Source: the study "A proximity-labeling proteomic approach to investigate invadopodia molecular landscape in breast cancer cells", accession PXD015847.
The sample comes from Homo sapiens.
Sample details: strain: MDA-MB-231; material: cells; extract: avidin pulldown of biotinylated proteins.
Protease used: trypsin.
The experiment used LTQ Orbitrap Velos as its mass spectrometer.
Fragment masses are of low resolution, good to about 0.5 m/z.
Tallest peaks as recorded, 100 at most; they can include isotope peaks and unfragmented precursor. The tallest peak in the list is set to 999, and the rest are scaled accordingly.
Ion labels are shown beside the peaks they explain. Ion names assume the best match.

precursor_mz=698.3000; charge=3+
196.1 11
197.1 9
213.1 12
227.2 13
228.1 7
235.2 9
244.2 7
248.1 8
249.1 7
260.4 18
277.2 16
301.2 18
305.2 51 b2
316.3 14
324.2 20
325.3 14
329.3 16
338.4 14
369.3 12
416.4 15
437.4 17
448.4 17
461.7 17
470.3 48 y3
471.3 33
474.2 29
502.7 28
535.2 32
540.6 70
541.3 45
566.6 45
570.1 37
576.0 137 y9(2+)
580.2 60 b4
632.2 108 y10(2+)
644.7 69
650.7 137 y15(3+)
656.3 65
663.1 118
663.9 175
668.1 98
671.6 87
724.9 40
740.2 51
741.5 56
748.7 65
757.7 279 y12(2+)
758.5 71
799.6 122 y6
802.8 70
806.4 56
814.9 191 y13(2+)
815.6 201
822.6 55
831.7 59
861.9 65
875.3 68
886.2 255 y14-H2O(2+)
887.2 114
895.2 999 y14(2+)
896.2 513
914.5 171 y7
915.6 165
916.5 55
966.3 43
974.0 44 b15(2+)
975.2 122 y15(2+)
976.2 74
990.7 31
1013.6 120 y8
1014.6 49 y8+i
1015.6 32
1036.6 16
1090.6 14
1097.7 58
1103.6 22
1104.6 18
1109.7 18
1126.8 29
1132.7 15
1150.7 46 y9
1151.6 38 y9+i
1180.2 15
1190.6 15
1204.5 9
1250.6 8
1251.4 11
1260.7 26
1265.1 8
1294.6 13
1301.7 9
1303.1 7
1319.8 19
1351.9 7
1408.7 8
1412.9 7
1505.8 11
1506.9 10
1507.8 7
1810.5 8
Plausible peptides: {"(+57.02)-SC(+57.02)C(+57.02)DYSLHVDISEWHK": "medium, 80%", "other": "very low, 20%"}
Neutral mass: 2091.878 Da